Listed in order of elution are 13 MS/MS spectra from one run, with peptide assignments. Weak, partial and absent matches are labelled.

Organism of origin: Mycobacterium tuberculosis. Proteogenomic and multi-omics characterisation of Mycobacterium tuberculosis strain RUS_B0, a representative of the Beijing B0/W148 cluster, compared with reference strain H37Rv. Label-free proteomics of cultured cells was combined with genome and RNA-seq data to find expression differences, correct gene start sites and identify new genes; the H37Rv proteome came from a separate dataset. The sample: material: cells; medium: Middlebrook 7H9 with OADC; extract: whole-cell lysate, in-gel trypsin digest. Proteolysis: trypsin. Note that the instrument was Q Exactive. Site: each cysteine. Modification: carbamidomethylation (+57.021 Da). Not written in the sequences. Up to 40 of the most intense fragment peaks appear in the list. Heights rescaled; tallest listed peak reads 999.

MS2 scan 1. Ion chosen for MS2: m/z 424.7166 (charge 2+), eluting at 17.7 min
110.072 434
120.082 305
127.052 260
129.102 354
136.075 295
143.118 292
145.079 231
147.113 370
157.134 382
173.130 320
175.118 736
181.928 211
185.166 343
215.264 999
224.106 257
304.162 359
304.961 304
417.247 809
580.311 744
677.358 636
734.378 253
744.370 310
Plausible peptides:
  NGPYLER (0.99)
Observed mass: 847.419 Da
Residues whose order the peaks leave open: none
Explained peaks:
y1 175.118
y2 304.162
y3 417.247
y4 580.311
y5 677.358
y6 734.378
imm. Y 136.075

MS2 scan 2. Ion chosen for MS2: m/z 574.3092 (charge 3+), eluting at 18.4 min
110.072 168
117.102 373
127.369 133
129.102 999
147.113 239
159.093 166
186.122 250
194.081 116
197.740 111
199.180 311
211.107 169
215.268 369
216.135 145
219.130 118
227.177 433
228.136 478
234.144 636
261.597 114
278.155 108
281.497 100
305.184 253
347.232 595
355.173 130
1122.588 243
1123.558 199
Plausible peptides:
  VQWGKPVGQHEAVASK (0.90)
Observed mass: 1719.906 Da
Residues whose order the peaks leave open: V1-Q2, W3-K5, P6-V13
Explained peaks:
y1 147.113
y2 234.144
y3 305.184
y11 1122.588
b2 228.136
y1-18 129.102
y2-18 216.135
b2-17 211.107
imm. H 110.072
imm. W 159.093

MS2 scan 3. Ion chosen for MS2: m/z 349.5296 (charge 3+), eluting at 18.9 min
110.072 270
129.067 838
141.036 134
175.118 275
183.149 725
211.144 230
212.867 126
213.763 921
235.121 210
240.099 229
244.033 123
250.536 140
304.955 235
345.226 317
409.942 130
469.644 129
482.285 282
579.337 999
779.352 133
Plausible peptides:
  EQPLPHGLR (0.99)
Observed mass: 1045.567 Da
Residues whose order the peaks leave open: E1-L4, G7-L8
Explained peaks:
y1 175.118
y3 345.226
y4 482.285
y5 579.337
b2-18 240.099
imm. H 110.072

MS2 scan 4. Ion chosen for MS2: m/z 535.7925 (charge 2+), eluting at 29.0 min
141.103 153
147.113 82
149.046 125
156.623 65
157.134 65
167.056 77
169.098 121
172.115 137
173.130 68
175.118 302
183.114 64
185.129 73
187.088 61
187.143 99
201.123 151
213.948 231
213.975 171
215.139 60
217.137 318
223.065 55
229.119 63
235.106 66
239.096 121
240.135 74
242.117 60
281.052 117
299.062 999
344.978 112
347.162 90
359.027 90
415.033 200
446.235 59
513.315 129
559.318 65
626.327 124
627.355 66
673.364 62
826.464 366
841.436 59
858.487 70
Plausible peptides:
  MLGAANPQLR (0.90)
Observed mass: 1069.570 Da
Residues whose order the peaks leave open: M1-L2, G3-A5, P7-L9
Explained peaks:
y1 175.118
y4 513.315
y5 627.355
y8 826.464
a2 217.137

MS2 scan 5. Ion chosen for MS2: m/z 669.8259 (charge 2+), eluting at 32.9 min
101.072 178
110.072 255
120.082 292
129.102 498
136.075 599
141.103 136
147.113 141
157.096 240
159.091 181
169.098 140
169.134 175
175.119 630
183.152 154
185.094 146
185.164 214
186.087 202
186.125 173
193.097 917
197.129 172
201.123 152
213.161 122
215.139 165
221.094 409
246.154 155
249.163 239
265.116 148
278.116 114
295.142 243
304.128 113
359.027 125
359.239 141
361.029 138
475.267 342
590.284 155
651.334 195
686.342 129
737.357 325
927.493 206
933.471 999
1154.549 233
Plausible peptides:
  GYGQPVFDGSGVR (0.99)
Observed mass: 1337.637 Da
Residues whose order the peaks leave open: G1-Y2, P5-V6, G9-V12
Explained peaks:
y1 175.119
y5 475.267
y6 590.284
y7 737.357
y9 933.471
b2 221.094
b3 278.116
a2 193.097
int GV-28 129.102
int GV 157.096
int PV-28 169.134
int GQ 186.087
int PV 197.129
imm. Q 101.072
imm. F 120.082
imm. Y 136.075

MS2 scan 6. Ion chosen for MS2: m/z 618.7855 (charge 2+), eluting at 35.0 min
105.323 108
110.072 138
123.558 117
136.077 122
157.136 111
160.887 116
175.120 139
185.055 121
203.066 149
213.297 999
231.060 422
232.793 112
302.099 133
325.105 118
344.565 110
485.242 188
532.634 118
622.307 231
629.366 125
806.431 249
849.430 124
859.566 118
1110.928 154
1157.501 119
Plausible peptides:
  DDAEALHFYR (0.99)
Observed mass: 1235.556 Da
Residues whose order the peaks leave open: A5-L6, F8-Y9
Explained peaks:
y1 175.120
y3 485.242
y4 622.307
y6 806.431
b2 231.060
b3 302.099
a2 203.066
imm. H 110.072
imm. Y 136.077

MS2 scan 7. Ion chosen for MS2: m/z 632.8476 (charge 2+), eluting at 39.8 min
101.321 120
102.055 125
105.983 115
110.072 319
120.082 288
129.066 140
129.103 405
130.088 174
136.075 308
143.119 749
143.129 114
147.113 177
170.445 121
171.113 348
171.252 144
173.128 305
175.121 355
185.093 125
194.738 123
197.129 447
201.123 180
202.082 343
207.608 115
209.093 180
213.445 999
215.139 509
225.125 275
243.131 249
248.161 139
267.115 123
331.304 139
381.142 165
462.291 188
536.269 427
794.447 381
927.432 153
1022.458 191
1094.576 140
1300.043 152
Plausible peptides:
  GISNVGQFTLTK (0.90)
Observed mass: 1263.681 Da
Residues whose order the peaks leave open: G1-I2, S3-V5, G6-F8, T9-L10
Explained peaks:
y1 147.113
y2 248.161
y4 462.291
y7 794.447
y10 1094.576
b2 171.113
y1-18 129.103
y1-17 130.088
a2 143.119
imm. F 120.082

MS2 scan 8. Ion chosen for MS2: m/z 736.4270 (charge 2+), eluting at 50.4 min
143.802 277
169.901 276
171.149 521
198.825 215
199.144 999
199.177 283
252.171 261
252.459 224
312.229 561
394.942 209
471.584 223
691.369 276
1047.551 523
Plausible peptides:
  VVLITGGSSGIGAAAAK (0.60)
Observed mass: 1470.839 Da
Explained peaks:
y13 1047.551
b2 199.144
b3 312.229
a2 171.149

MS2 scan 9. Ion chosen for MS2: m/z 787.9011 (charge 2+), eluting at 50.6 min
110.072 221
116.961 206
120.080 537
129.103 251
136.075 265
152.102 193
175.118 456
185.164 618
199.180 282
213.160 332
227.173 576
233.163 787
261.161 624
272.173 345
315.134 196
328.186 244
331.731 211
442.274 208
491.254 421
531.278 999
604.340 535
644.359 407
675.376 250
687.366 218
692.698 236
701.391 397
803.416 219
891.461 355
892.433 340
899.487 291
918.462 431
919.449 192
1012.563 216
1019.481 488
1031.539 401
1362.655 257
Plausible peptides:
  IVDEVQGFFEVHR (0.90)
Observed mass: 1573.788 Da
Residues whose order the peaks leave open: I1-V2, E4-Q6, G7-F8, F9-H12
Explained peaks:
y1 175.118
y5 687.366
y7 891.461
y11 1362.655
b2 213.160
b3 328.186
a2 185.164
imm. H 110.072
imm. F 120.080

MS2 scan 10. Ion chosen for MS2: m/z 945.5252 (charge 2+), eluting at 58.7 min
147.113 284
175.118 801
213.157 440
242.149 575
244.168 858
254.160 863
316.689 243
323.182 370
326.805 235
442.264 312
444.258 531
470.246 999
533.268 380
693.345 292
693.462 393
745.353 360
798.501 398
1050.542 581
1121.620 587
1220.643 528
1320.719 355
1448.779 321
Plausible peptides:
  AGLVTEVVAHDQLLPTAR (0.90)
Observed mass: 1889.036 Da
Residues whose order the peaks leave open: A1-L3, V4-T5, E6-L14, P15-A17
Explained peaks:
y1 175.118
y4 444.258
y13 1448.779
b3 242.149
b5 442.264

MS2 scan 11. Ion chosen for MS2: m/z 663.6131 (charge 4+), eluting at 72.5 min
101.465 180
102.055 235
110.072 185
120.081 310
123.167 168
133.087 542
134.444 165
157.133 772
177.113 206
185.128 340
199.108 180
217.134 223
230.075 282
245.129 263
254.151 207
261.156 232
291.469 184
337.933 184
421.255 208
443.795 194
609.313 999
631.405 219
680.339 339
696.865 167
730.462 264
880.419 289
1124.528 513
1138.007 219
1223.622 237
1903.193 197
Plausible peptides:
  ALNDGTILPIVHAIVPFAEAPEAHR (0.90)
Observed mass: 2650.423 Da
Residues whose order the peaks leave open: A1-L2, N3-I14, P16-F17, A18-E19, P21-R25
Explained peaks:
y5 609.313
y6 680.339
y8 880.419
y10 1124.528
y11 1223.622
b2 185.128
a2 157.133
int PF-28 217.134
int ND 230.075
int PF 245.129
int IVHA 421.255
imm. E 102.055
imm. H 110.072
imm. F 120.081

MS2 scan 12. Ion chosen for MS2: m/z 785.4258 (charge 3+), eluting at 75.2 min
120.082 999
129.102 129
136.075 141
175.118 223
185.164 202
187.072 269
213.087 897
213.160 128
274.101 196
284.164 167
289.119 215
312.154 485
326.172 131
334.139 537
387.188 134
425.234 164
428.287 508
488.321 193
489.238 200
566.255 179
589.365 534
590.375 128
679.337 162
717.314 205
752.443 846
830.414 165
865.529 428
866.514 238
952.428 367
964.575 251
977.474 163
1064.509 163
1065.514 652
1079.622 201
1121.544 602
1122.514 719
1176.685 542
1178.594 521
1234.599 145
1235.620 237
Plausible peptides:
  SGELIAEHDLLPDVLYTSLLR (0.99)
Observed mass: 2353.256 Da
Residues whose order the peaks leave open: S1-E3, I5-D9
Explained peaks:
y1 175.118
y4 488.321
y5 589.365
y6 752.443
y7 865.529
y8 964.575
y9 1079.622
y10 1176.685
b3 274.101
b4 387.188
b9 952.428
b10 1065.514
b11 1178.594
b18^2 977.474
int VL-28 185.164
int GE 187.072
int PD 213.087
int VL 213.160
int PDV 312.154
int LPD 326.172
int LPDV 425.234
imm. Y 136.075

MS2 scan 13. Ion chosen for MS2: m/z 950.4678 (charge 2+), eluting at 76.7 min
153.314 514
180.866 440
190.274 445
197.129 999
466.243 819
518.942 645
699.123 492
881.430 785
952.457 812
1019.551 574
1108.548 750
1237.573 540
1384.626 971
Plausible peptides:
  GMLTLFEGVATGAADGYAR (0.90)
Observed mass: 1898.921 Da
Residues whose order the peaks leave open: G1-L5, G8-V9, A10-D15, G16-R19
Explained peaks:
y4 466.243
y10 952.457
y12 1108.548
y13 1237.573
y14 1384.626